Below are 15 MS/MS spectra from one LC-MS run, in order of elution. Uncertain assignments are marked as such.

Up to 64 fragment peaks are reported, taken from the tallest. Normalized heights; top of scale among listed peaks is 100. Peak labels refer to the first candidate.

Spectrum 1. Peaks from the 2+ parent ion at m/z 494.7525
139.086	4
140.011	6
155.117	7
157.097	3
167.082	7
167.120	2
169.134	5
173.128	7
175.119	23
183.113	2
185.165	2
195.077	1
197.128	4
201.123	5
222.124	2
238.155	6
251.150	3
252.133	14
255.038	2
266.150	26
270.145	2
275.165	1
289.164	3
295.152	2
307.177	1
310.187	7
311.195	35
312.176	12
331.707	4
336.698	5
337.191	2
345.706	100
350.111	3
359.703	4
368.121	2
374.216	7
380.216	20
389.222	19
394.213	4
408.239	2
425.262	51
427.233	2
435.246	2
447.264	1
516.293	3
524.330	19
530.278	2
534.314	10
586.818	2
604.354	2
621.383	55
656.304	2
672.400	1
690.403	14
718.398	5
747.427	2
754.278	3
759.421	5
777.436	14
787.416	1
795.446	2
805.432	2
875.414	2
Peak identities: [(175.119, "y1+ +R"), (312.176, "y2+ +H"), (425.262, "y3+ +L"), (524.330, "y4+ +V"), (621.383, "y5+ +P"), (311.195, "y5++"), (875.414, "y7+ +SS(ph)"), (201.123, "b2+ +LS"), (368.121, "b3+ +S(ph)"), (295.152, "y2-NH3+"), (408.239, "y3-NH3+"), (604.354, "y5-NH3+"), (690.403, "y6-H3PO4+"), (345.706, "y6-H3PO4++"), (777.436, "y7-H3PO4+"), (389.222, "y7-H3PO4++"), (183.113, "b2-H2O+"), (270.145, "b3-H3PO4+"), (350.111, "b3-H2O+"), (173.128, "a2+"), (169.134, "int PV-CO"), (197.128, "int PV"), (251.150, "int LH"), (255.038, "int SS(ph)")]
Candidate: LSS(ph)PVLHR 99%
PTMs: phosphorylation on S3; Neutral mass: 987.490 Da

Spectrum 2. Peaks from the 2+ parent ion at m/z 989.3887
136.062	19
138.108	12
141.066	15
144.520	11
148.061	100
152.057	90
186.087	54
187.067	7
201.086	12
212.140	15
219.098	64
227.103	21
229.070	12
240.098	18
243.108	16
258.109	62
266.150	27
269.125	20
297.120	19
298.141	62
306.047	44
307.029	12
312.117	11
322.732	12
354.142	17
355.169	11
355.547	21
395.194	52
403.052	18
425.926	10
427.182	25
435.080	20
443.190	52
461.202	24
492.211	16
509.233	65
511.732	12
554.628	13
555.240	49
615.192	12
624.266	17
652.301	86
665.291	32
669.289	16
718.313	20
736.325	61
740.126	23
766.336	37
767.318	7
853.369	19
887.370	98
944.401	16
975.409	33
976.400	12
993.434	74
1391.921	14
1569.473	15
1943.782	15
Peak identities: [(148.061, "y1+ +E"), (219.098, "y2+ +A"), (461.202, "y5+ +QGG"), (887.370, "y9+"), (258.109, "b3+ +AAD"), (652.301, "b7+"), (766.336, "b8+ +N"), (853.369, "b9+ +S"), (201.086, "y2-H2O+"), (443.190, "y5-H2O+"), (240.098, "b3-H2O+"), (993.434, "b11-H3PO4+"), (186.087, "int GGA"), (243.108, "int QGG"), (266.150, "int PPA"), (298.141, "int PAE"), (395.194, "int PPAE"), (427.182, "int PEAE"), (509.233, "int PPAEN"), (555.240, "int PEAEQ")]
Candidate: AADPPAENSS(ph)APEAEQGGAE 85%
PTMs: phosphorylation on S10; Neutral mass: 1976.763 Da

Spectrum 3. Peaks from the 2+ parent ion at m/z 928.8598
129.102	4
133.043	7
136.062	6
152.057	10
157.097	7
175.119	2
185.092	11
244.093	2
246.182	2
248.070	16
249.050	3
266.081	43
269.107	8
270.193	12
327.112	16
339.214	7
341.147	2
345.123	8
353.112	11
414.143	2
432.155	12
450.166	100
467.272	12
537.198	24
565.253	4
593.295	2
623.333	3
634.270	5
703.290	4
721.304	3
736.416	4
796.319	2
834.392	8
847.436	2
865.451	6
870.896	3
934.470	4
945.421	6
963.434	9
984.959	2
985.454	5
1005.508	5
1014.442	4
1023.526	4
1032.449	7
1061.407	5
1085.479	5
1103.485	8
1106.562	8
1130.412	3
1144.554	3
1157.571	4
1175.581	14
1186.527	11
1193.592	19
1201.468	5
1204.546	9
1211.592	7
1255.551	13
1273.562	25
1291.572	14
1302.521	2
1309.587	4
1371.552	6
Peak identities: [(266.081, "y2+ +C(cam)S"), (353.112, "y3+ +S"), (450.166, "y4+ +P"), (537.198, "y5+ +S"), (796.319, "y8+ +SAT"), (270.193, "b2+ +RL"), (565.253, "b4+ +S(ph)Q"), (1061.407, "b8+"), (248.070, "y2-H2O+"), (432.155, "y4-H2O+"), (339.214, "b3-H3PO4+"), (467.272, "b4-H3PO4+"), (634.270, "b5-H3PO4+"), (721.304, "b6-H3PO4+"), (834.392, "b7-H3PO4+"), (963.434, "b8-H3PO4+"), (1201.468, "b10-H2O+"), (1302.521, "b11-H2O+"), (1309.587, "b12-H3PO4+"), (157.097, "int SP-CO"), (185.092, "int SP"), (327.112, "int PSC(cam)-H2O"), (345.123, "int PSC(cam)"), (133.043, "C(cam) immonium")]
Candidate: RLS(ph)QS(ph)SLESATSPSC(cam)S 75%; RLS(ph)QSS(ph)LESATSPSC(cam)S 20%
Neutral mass: 1855.705 Da

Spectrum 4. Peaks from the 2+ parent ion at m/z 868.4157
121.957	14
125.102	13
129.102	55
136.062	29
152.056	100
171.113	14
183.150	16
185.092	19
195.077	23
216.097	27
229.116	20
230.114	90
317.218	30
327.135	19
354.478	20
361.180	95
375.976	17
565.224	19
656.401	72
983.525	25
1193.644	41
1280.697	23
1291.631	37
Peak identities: [(317.218, "y3+ +GIK"), (656.401, "y6+ +PEL"), (1291.631, "y12+"), (230.114, "b2+ +TQ"), (129.102, "y1-H2O+"), (983.525, "y10-H3PO4+"), (1193.644, "y12-H3PO4+"), (1280.697, "y13-H3PO4+")]
Candidate: TQQSPISNGS(ph)PELGIK 60%; TQQSPIS(ph)NGSPELGIK 30%
Neutral mass: 1734.817 Da

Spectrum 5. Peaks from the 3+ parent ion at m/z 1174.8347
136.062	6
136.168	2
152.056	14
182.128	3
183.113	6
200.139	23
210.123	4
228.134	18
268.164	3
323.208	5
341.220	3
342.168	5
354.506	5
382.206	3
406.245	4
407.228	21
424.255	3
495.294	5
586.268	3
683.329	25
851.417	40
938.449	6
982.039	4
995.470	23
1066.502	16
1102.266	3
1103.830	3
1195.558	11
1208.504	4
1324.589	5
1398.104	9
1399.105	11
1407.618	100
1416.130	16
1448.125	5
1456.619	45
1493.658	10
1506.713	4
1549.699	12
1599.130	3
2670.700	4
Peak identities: [(586.268, "y5+"), (683.329, "y6+ +P"), (342.168, "y6++"), (851.417, "y8+ +PA"), (938.449, "y9+ +S"), (995.470, "y10+ +G"), (1066.502, "y11+ +A"), (1195.558, "y12+ +E"), (1324.589, "y13+ +E"), (228.134, "b2+ +QV"), (341.220, "b3+ +L"), (1506.713, "y15-H3PO4+"), (1208.504, "y22-NH3++"), (1456.619, "y28-H3PO4++"), (210.123, "b2-H2O+"), (323.208, "b3-H2O+"), (424.255, "b4-H2O+"), (495.294, "b5-H2O+"), (200.139, "a2+")]
Candidate: QVLTAPGS(ph)AGQPRSEDEDS(ph)LEEAGSPAPGPC(cam)PR 45%; QVLTAPGSAGQPRS(ph)EDEDS(ph)LEEAGSPAPGPC(cam)PR 25%; QVLTAPGS(ph)AGQPRS(ph)EDEDSLEEAGSPAPGPC(cam)PR 15%
Neutral mass: 3521.482 Da

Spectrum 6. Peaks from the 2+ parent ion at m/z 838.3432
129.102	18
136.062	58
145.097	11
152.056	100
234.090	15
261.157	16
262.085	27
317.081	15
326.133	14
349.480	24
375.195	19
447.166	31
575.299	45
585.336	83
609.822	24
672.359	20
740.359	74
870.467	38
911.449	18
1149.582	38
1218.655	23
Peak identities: [(261.157, "y2+ +NK"), (375.195, "y3+ +N"), (585.336, "y5+ +PL"), (672.359, "y6+ +S"), (870.467, "y8+ +PT"), (262.085, "b2+ +TC(cam)"), (129.102, "y1-H2O+"), (234.090, "a2+")]
Candidate: TC(cam)PS(ph)LS(ph)PTSPLNNK 85%
PTMs: carbamidomethylation on C2, phosphorylation on S4 and phosphorylation on S6; Neutral mass: 1674.672 Da

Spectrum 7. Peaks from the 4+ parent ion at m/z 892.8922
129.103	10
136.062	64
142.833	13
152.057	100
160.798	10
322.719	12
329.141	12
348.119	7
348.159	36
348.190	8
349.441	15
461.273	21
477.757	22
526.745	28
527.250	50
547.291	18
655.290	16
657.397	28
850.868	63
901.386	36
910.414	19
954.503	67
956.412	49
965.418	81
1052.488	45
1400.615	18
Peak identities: [(348.190, "y3+ +NSK"), (461.273, "y4+ +L"), (657.397, "y6+ +PV"), (1052.488, "y9+ +PMS(ph)"), (526.745, "y9++"), (348.119, "b3+ +MES"), (1400.615, "b12+"), (850.868, "b15++ +GEN"), (901.386, "b16++ +T"), (965.418, "b17++ +Q"), (129.103, "y1-H2O+"), (954.503, "y9-H3PO4+"), (477.757, "y9-H3PO4++"), (910.414, "b8-H2O+"), (956.412, "b17-H2O++")]
Candidate: MESLSSHRIDEDGENTQIEDTEPMS(ph)PVLNSK 90%
PTMs: phosphorylation on S25; Neutral mass: 3567.540 Da

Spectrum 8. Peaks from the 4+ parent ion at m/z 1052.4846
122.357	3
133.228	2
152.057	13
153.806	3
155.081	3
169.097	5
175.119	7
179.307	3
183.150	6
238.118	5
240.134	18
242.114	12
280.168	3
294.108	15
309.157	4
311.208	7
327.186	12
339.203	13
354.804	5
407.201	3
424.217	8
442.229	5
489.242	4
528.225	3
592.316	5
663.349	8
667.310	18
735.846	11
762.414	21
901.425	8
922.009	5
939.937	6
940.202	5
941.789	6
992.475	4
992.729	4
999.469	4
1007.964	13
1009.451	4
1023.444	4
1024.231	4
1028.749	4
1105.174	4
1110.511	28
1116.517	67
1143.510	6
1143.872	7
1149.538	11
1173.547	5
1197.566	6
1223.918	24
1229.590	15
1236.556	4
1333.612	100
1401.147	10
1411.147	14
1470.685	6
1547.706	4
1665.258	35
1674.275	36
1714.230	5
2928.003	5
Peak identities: [(175.119, "y1+ +R"), (489.242, "y4+ +AQD"), (1149.538, "y10+"), (1236.556, "y11+ +S"), (1333.612, "y12+ +P"), (667.310, "y12++"), (1470.685, "y13+ +H"), (735.846, "y13++"), (901.425, "y16++ +SIM"), (1674.275, "y31++"), (1116.517, "y31+++"), (242.114, "b3+ +SGP"), (1173.547, "b34+++"), (1665.258, "y31-H2O++"), (424.217, "b5-H3PO4+"), (592.316, "b7-H3PO4+"), (663.349, "b8-H3PO4+"), (762.414, "b9-H3PO4+"), (1110.511, "b12-H2O+"), (155.081, "int GP"), (169.097, "int PA"), (240.134, "int PAA"), (339.203, "int PAAV"), (528.225, "int PGNQM")]
Candidate: SGPLS(ph)PAAVPGNQMPPRPPSGQSDSIMHPSMNQSSIAQDR 35%; SGPLSPAAVPGNQMPPRPPS(ph)GQSDSIMHPSMNQSSIAQDR 25%; SGPLSPAAVPGNQMPPRPPSGQS(ph)DSIMHPSMNQSSIAQDR 25%; SGPLSPAAVPGNQMPPRPPSGQSDS(ph)IMHPSMNQSSIAQDR 5%
Neutral mass: 4205.909 Da

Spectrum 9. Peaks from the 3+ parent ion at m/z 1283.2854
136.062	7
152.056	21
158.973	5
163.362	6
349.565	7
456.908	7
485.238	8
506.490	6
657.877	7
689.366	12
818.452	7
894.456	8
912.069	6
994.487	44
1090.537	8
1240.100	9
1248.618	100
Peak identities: [(689.366, "y6+"), (1090.537, "y10+"), (1248.618, "y12+ +SA"), (894.456, "y18++"), (1240.100, "y26-NH3++")]
Candidate: IFPPETSASVAAT(ph)PPPSTASAPAAVNSSASADKPLSNMK 15%; IFPPETSASVAATPPPSTAS(ph)APAAVNSSASADKPLSNMK 10%; IFPPETSASVAATPPPS(ph)TASAPAAVNSSASADKPLSNMK 10%; IFPPETSAS(ph)VAATPPPSTASAPAAVNSSASADKPLSNMK 5%
Neutral mass: 3846.834 Da

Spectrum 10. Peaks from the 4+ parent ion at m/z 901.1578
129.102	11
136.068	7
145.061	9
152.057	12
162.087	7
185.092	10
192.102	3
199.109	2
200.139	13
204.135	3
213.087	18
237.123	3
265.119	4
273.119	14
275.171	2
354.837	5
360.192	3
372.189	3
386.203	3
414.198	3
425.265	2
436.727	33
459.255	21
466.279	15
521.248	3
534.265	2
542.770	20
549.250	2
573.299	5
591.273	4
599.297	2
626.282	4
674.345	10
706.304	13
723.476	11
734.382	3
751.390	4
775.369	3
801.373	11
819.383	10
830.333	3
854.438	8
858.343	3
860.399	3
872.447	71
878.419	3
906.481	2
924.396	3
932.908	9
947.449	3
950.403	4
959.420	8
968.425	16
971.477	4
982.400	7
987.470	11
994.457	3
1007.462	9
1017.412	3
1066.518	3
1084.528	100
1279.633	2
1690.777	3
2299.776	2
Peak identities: [(204.135, "y2+ +GK"), (275.171, "y3+ +A"), (459.255, "y5+ +PS"), (573.299, "y6+ +N"), (674.345, "y7+ +T"), (872.447, "y9+ +PT"), (436.727, "y9++"), (987.470, "y10+ +D"), (1084.528, "y11+ +P"), (542.770, "y11++"), (994.457, "y29+++"), (265.119, "b2+ +YT"), (878.419, "b7+"), (1007.462, "b8+ +E"), (924.396, "b16++"), (1017.412, "b18++ +DA"), (129.102, "y1-H2O+"), (854.438, "y9-H2O+"), (1066.518, "y11-H2O+"), (360.192, "b3-H2O+"), (860.399, "b7-H2O+"), (775.369, "b14-H3PO4++"), (932.908, "b17-H3PO4++"), (968.425, "b18-H3PO4++"), (237.123, "a2+"), (145.061, "int SG"), (185.092, "int PS"), (199.109, "int PT"), (213.087, "int PD"), (273.119, "int SGQ"), (372.189, "int ENK"), (386.203, "int SGQL"), (414.198, "int PTTN"), (626.282, "int PDPTTN")]
Candidate: YTLENKEEGS(ph)LSDTEADAVSGQLPDPTTNPSAGK 35%; YTLENKEEGSLS(ph)DTEADAVSGQLPDPTTNPSAGK 35%; YTLENKEEGSLSDT(ph)EADAVSGQLPDPTTNPSAGK 20%
Neutral mass: 3600.602 Da

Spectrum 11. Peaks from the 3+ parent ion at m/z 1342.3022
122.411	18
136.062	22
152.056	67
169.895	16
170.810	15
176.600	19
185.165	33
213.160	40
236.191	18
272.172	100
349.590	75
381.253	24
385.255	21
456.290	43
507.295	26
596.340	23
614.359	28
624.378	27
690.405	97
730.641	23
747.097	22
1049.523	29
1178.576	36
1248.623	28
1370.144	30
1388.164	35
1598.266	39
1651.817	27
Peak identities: [(272.172, "y2+ +PR"), (385.255, "y3+ +I"), (690.405, "y6+ +PHA"), (1049.523, "y9+ +MNN"), (1178.576, "y10+ +E"), (1651.817, "y15+"), (213.160, "b2+ +IV"), (624.378, "b7-H2O+"), (185.165, "a2+")]
Candidate: IVVGSSVAPGNTAPSPSSPTS(ph)PTSDATTSLEMNNPHAIPR 15%; IVVGSSVAPGNTAPS(ph)PSSPTSPTSDATTSLEMNNPHAIPR 15%; IVVGSSVAPGNTAPSPSS(ph)PTSPTSDATTSLEMNNPHAIPR 10%
Neutral mass: 4023.885 Da

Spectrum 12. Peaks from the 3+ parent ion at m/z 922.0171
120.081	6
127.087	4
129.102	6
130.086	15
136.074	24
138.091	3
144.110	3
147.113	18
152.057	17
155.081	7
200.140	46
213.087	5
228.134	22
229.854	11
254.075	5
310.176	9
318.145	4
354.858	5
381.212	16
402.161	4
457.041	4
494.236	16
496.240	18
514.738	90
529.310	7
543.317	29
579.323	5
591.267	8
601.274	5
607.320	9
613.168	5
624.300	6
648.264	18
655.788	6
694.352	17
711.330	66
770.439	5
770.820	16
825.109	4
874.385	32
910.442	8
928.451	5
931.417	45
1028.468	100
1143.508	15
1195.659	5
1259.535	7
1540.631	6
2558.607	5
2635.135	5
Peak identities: [(147.113, "y1+ +K"), (310.176, "y2+ +Y"), (381.212, "y3+ +A"), (496.240, "y4+ +D"), (624.300, "y5+ +Q"), (711.330, "y6+ +S"), (931.417, "y8+ +GY"), (1028.468, "y9+ +P"), (514.738, "y9++"), (228.134, "b2+ +NL"), (494.236, "b4+ +EH"), (607.320, "b5+ +L"), (694.352, "b6+ +S"), (928.451, "b8+ +SF"), (129.102, "y1-H2O+"), (130.086, "y1-NH3+"), (910.442, "b8-H2O+"), (200.140, "a2+"), (579.323, "a5+"), (127.087, "int PG-CO"), (155.081, "int PG"), (213.087, "int DP"), (318.145, "int PGY"), (402.161, "int SQDA"), (648.264, "int PGYSQD"), (120.081, "F immonium"), (136.074, "Y immonium")]
Candidate: NLEHLSSFS(ph)S(ph)DEDDPGYSQDAYK 75%; NLEHLSS(ph)FSS(ph)DEDDPGYSQDAYK 10%; NLEHLSS(ph)FS(ph)SDEDDPGYSQDAYK 10%
Neutral mass: 2763.029 Da

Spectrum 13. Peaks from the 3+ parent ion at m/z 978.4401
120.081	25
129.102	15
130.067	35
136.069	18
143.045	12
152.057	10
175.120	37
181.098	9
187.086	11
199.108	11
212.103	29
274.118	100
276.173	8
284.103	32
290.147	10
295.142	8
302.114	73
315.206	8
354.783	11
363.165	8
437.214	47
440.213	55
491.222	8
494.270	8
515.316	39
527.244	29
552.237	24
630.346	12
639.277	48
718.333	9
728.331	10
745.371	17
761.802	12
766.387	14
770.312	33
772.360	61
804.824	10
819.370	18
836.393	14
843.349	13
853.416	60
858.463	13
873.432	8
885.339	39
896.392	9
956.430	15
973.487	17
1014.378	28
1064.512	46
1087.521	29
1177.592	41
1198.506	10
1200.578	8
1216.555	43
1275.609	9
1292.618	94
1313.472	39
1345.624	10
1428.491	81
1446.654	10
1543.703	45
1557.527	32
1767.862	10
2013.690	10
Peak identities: [(728.331, "y6+"), (843.349, "y7+ +D"), (956.430, "y8+ +L"), (276.173, "b2+ +KF"), (766.387, "b6+"), (853.416, "b7+ +S"), (1064.512, "b9+ +PN"), (1177.592, "b10+ +I"), (1292.618, "b11+ +D"), (129.102, "y1-H2O+"), (315.206, "y3-H3PO4+"), (515.316, "y5-H3PO4+"), (630.346, "y6-H3PO4+"), (745.371, "y7-H3PO4+"), (858.463, "y8-H3PO4+"), (973.487, "y9-H3PO4+"), (1087.521, "y10-H3PO4+"), (1216.555, "y11-H3PO4+"), (1345.624, "y12-H3PO4+"), (1446.654, "y13-H3PO4+"), (1543.703, "y14-H3PO4+"), (772.360, "y14-H3PO4++"), (836.393, "b7-NH3+"), (1275.609, "b11-NH3+"), (363.165, "int FTN"), (440.213, "int PNID"), (491.222, "int TNFQ"), (120.081, "F immonium")]
Candidate: KFTNFQSPNIDPTEENDLDDSLS(ph)VK 60%; KFTNFQSPNIDPTEENDLDDS(ph)LSVK 35%
Neutral mass: 2932.298 Da

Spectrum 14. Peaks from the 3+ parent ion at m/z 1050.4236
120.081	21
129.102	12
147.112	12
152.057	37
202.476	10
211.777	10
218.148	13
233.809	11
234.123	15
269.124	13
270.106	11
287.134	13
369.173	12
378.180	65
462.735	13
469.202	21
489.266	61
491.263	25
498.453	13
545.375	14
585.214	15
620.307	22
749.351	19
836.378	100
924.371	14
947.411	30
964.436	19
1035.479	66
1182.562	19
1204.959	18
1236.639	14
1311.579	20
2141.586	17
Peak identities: [(147.112, "y1+ +K"), (218.148, "y2+ +A"), (378.180, "y3+ +C(cam)"), (491.263, "y4+ +L"), (620.307, "y5+ +E"), (749.351, "y6+ +E"), (836.378, "y7+ +S"), (964.436, "y8+ +Q"), (1035.479, "y9+ +A"), (1311.579, "y11+ +EF"), (129.102, "y1-H2O+"), (947.411, "y8-NH3+"), (270.106, "b3-H2O+"), (469.202, "b5-H2O+"), (269.124, "int GTQ-H2O"), (287.134, "int GTQ"), (120.081, "F immonium")]
Candidate: EGTQAS(ph)EGYFSQSQEEEFAQSEELC(cam)AK 25%; EGTQASEGYFS(ph)QSQEEEFAQSEELC(cam)AK 20%; EGTQASEGYFSQS(ph)QEEEFAQSEELC(cam)AK 20%; EGT(ph)QASEGYFSQSQEEEFAQSEELC(cam)AK 15%
Neutral mass: 3148.249 Da

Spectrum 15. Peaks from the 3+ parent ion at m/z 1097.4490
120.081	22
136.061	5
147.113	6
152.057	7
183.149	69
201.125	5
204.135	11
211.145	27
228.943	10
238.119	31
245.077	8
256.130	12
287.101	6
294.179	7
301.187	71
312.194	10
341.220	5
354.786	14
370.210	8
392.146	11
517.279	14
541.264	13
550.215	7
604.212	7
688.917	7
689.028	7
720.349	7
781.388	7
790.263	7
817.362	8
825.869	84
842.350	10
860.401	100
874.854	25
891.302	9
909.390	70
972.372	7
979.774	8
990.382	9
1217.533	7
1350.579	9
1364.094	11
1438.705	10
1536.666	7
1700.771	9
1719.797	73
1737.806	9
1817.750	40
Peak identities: [(147.113, "y1+ +K"), (204.135, "y2+ +G"), (301.187, "y3+ +P"), (1536.666, "y13+"), (256.130, "b3+ +ASP"), (370.210, "y4-H3PO4+"), (517.279, "y5-H3PO4+"), (781.388, "y7-H3PO4+"), (909.390, "y16-H3PO4++"), (238.119, "b3-H2O+"), (287.101, "int NDG"), (312.194, "int PIT"), (392.146, "int DEF"), (541.264, "int PITND"), (120.081, "F immonium")]
Candidate: ASPITNDGEDEFVPS(ph)DGLDKDEYTFS(ph)PGK 85%
PTMs: phosphorylation on S15 and phosphorylation on S26; Neutral mass: 3289.325 Da

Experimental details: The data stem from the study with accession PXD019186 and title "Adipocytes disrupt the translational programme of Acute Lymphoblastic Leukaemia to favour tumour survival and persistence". The sample originates from Homo sapiens. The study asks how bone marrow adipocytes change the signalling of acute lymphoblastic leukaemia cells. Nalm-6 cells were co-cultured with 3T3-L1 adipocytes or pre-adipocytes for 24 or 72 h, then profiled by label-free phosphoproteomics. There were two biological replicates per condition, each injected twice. Sample details: strain: Nalm-6; material: leukaemia cells isolated from co-culture; health: acute lymphoblastic leukaemia; medium: RPMI 1640 with 10% FBS; extract: phosphopeptides (TiO2 enrichment). Proteins were cut into peptides with trypsin. The experiment used Q Exactive as its mass spectrometer.